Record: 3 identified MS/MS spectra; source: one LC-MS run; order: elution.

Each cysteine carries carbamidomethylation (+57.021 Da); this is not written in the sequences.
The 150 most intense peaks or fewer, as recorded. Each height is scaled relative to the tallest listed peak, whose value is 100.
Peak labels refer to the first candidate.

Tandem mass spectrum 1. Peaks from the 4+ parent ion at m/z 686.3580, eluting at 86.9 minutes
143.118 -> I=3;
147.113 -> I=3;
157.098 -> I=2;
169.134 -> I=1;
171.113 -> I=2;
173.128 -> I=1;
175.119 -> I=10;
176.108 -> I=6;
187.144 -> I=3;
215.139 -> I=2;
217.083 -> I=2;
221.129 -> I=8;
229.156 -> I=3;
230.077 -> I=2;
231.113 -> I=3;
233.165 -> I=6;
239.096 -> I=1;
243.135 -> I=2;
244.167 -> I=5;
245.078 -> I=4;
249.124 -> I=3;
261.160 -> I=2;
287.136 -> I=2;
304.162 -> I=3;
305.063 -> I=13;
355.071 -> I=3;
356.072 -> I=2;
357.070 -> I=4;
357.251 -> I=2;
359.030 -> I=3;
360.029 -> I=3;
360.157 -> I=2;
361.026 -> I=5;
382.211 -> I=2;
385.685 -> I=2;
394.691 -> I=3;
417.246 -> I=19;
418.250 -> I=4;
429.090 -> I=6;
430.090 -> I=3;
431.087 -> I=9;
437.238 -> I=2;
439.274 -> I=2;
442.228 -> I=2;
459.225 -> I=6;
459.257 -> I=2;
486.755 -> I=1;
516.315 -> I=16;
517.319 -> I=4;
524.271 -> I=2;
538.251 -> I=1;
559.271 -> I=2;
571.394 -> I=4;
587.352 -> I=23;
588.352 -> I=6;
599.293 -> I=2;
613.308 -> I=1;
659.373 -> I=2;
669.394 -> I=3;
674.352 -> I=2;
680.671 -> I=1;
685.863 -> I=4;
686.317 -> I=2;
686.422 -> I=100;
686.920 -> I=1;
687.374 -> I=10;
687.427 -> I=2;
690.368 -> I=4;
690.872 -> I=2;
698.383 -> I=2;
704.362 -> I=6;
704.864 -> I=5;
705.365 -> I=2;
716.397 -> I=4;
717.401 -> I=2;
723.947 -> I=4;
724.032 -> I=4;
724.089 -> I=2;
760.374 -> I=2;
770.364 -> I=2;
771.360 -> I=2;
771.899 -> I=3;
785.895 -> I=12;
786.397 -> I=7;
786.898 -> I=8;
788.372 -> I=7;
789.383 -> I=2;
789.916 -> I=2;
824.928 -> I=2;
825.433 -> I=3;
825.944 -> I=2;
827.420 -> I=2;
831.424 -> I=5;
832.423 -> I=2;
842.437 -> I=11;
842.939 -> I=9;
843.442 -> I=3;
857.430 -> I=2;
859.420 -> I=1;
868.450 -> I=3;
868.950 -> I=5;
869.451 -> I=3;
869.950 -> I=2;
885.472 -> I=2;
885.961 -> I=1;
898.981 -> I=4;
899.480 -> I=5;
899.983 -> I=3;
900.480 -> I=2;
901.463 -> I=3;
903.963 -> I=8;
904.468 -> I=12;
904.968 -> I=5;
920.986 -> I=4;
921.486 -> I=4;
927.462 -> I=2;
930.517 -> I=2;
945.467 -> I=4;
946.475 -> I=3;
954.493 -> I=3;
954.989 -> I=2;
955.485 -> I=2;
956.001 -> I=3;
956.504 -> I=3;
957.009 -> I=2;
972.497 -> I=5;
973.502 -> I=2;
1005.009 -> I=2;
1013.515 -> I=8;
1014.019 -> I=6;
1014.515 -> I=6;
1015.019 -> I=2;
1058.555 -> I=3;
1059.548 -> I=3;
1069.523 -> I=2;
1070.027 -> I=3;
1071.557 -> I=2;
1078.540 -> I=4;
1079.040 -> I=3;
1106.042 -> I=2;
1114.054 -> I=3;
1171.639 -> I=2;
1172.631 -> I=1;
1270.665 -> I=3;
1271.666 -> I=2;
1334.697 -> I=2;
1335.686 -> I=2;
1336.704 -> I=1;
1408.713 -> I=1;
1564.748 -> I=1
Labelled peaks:
143.118	internal AV-CO
171.113	internal AV
175.119	y1
187.144	internal TL-CO
215.139	internal TL
217.083	internal DE-CO
230.077	internal ND
243.135	internal LE
245.078	internal DE
287.136	y2-NH3
304.162	y2
385.685	b6-H2O++
394.691	b6++
417.246	y3
418.250	y3 M+1
442.228	b7-H2O++
486.755	b8++
516.315	y4
517.319	y4 M+1
524.271	b13+++
559.271	b4
587.352	y5
588.352	y5 M+1
698.383	y6-H2O
704.362	b12++
704.864	b12++ M+1
705.365	b12++ M+2
716.397	y6
717.401	y6 M+1
770.364	b6-H2O
771.899	y13++
785.895	b13++
786.397	b13++ M+1
786.898	b13++ M+2
788.372	b6
827.420	y14-NH3++
831.424	y7
832.423	y7 M+1
842.437	b14++
842.939	b14++ M+1
843.442	b14++ M+2
885.472	y15++
898.981	b15++
899.480	b15++ M+1
899.983	b15++ M+2
900.480	b15++ M+3
901.463	b7
920.986	y16++
921.486	y16++ M+1
927.462	y8-H2O
945.467	y8
946.475	y8 M+1
954.493	b8-H2O
956.001	b16++
956.504	b16++ M+1
957.009	b16++ M+2
972.497	b8
973.502	b8 M+1
1005.009	b17-NH3++
1013.515	b17++
1014.019	b17++ M+1
1014.515	b17++ M+2
1015.019	b17++ M+3
1058.555	y9
1069.523	b18-NH3++
1070.027	b18-NH3++ M+1
1071.557	b9
1171.639	y10
1270.665	b11
1271.666	b11 M+1
1334.697	y11
Leading candidate: LRCEQTLAVQAHYILNDEAVLER selected as M+1
Probability: 0.99
Other possibilities: none in contention
Intensity explained: 46%
Cleavages seen: 18 of 22
Species: Mus musculus
Precursor neutral mass: 2741.403 Da (M+1 peak)
Order not shown by the fragments: L1-E4, Q5-T6

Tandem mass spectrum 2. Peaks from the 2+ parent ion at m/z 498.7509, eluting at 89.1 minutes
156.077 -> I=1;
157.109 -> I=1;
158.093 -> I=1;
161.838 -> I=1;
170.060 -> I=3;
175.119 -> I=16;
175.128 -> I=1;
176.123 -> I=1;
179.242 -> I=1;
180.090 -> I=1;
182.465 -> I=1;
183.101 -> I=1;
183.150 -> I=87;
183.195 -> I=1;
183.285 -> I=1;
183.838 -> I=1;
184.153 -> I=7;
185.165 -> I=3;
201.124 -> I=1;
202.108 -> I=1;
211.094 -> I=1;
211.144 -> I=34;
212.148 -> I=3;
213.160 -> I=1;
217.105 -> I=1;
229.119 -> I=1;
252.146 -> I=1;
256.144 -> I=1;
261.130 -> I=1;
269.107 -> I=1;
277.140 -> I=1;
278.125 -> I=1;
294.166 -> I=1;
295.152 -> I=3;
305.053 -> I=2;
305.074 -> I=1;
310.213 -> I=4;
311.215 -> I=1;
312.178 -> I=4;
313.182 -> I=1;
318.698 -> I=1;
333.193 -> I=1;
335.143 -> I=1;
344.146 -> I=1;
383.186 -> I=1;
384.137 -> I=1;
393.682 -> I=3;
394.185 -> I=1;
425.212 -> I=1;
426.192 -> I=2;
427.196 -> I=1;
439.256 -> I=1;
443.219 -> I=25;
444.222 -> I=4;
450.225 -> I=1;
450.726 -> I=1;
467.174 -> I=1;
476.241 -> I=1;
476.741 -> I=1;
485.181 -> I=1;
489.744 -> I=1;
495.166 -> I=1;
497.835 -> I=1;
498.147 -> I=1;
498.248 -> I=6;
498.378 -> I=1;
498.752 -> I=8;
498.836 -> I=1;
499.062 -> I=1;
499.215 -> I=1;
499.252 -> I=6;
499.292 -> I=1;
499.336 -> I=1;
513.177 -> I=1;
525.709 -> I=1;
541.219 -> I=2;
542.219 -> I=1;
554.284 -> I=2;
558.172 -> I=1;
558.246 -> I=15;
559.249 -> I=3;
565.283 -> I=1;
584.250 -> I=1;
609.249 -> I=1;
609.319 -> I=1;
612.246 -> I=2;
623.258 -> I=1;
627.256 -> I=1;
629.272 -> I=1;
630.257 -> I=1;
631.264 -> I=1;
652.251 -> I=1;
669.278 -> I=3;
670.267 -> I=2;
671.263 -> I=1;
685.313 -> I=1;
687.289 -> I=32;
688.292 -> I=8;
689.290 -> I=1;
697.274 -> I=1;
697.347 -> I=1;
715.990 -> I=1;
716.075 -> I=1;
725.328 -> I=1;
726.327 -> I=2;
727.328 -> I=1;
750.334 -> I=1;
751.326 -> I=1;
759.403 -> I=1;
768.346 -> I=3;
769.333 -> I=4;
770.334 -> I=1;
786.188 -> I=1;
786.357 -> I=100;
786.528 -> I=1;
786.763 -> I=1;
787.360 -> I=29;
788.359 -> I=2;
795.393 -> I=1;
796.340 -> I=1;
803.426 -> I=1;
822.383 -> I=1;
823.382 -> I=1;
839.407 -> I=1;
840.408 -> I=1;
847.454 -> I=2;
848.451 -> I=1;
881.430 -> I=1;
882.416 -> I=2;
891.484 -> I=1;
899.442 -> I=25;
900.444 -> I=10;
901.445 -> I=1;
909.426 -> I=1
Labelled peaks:
157.109	y1-H2O
158.093	y1-NH3
175.119	y1
176.123	y1 M+1
183.150	a2
185.165	internal IV-CO
201.124	internal VE-CO
211.144	b2
212.148	b2 M+1
213.160	internal IV
229.119	internal VE
269.107	internal MH
294.166	y2-H2O
295.152	y2-NH3
310.213	b3
311.215	b3 M+1
312.178	y2
313.182	y2 M+1
335.143	y5-H2O++
344.146	y5++
384.137	internal DMH
393.682	y6++
394.185	y6++ M+1
425.212	y3-H2O
426.192	y3-NH3
427.196	y3-NH3 M+1
439.256	b4
443.219	y3
444.222	y3 M+1
450.225	y7++
450.726	y7++ M+1
489.744	p-H2O++
498.752	p++
513.177	internal EDMH
541.219	y4-NH3
542.219	y4-NH3 M+1
554.284	b5
558.246	y4
559.249	y4 M+1
669.278	y5-H2O
670.267	y5-NH3
687.289	y5
688.292	y5 M+1
689.290	y5 M+2
768.346	y6-H2O
769.333	y6-NH3
770.334	y6-NH3 M+1
786.357	y6
787.360	y6 M+1
788.359	y6 M+2
822.383	b7
823.382	b7 M+1
881.430	y7-H2O
882.416	y7-NH3
899.442	y7
900.444	y7 M+1
901.445	y7 M+2
Leading candidate: PIVEDMHR
Probability: 0.99
Other possibilities: none in contention
Intensity explained: 87%
Cleavages seen: 7 of 7
Species: Mus musculus
Precursor neutral mass: 995.487 Da
Order not shown by the fragments: none

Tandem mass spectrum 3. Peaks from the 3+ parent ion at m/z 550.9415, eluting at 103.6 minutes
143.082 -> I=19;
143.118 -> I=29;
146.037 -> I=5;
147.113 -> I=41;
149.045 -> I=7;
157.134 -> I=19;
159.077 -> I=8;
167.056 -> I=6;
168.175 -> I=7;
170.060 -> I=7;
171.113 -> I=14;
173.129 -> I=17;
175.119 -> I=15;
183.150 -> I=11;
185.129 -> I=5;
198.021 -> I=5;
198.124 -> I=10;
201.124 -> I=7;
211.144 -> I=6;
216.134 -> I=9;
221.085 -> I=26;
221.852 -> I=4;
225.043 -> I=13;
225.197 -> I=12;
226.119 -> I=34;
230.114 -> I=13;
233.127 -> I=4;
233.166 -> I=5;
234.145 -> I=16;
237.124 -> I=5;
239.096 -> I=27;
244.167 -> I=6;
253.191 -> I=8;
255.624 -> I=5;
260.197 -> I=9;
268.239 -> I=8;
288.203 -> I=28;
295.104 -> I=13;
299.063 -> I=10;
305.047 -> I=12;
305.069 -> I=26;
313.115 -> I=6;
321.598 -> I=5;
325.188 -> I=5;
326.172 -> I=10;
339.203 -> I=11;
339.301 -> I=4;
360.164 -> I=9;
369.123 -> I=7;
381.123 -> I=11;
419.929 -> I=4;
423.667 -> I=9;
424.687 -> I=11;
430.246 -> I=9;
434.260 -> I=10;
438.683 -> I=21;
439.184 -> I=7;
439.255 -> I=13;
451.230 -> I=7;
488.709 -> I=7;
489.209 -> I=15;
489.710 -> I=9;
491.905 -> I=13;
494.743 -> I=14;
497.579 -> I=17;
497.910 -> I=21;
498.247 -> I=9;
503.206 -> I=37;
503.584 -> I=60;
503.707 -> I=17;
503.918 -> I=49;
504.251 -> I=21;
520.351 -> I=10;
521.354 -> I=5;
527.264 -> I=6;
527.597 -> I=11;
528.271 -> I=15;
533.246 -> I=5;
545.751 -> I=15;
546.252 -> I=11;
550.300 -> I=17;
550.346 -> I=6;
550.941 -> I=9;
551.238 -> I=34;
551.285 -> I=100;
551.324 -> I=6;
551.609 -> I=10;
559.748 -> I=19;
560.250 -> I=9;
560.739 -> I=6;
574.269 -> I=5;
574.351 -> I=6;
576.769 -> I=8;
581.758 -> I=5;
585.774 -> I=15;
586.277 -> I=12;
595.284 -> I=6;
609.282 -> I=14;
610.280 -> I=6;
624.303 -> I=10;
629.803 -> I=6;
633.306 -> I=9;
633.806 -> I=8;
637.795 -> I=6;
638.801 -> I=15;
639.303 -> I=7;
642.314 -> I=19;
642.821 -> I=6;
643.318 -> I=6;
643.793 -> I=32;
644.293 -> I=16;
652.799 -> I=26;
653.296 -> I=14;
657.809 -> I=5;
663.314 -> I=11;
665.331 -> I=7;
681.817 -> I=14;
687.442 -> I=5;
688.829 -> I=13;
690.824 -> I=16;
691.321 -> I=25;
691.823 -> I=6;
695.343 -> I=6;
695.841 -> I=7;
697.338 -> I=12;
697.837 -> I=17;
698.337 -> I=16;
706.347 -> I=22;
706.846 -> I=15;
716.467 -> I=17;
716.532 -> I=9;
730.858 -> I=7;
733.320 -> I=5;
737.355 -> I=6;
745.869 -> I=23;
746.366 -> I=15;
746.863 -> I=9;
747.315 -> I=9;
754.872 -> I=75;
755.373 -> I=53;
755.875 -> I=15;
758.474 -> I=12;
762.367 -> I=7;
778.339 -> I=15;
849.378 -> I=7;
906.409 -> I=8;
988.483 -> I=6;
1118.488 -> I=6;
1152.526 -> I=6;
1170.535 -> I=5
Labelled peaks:
143.082	b2
147.113	y1
216.134	y2-H2O
234.145	y2
339.203	internal PQL
434.260	y4
503.584	y13+++
503.918	y13+++ M+1
504.251	y13+++ M+2
527.264	y14+++
550.941	p+++
576.769	y10-H2O++
585.774	y10++
586.277	y10++ M+1
633.306	y11-H2O++
633.806	y11-H2O++ M+1
642.314	y11++
642.821	y11++ M+1
643.318	y11++ M+2
697.338	y12-H2O++
697.837	y12-NH3++
698.337	y12-NH3++ M+1
706.347	y12++
706.846	y12++ M+1
745.869	y13-H2O++
746.366	y13-H2O++ M+1
746.863	y13-H2O++ M+2
754.872	y13++
755.373	y13++ M+1
755.875	y13++ M+2
1118.488	b10
1152.526	y10-H2O
1170.535	y10
Leading candidate: AAPQLPMEELVSLSK plus a calcium ion in place of two protons (+37.947 Da), site not determined
Probability: 0.90
Other possibilities: none in contention
Species: Mus musculus
Precursor neutral mass: 1649.803 Da

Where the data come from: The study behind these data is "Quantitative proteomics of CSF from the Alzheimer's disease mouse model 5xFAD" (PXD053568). The sample was sourced from Mus musculus. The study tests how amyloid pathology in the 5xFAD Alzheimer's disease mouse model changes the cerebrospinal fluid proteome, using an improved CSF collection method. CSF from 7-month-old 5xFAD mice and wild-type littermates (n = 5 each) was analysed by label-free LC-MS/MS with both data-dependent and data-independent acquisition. Recorded for this sample: material: cerebrospinal fluid. The sample was digested using trypsin. Instrument: Q Exactive HF, HCD.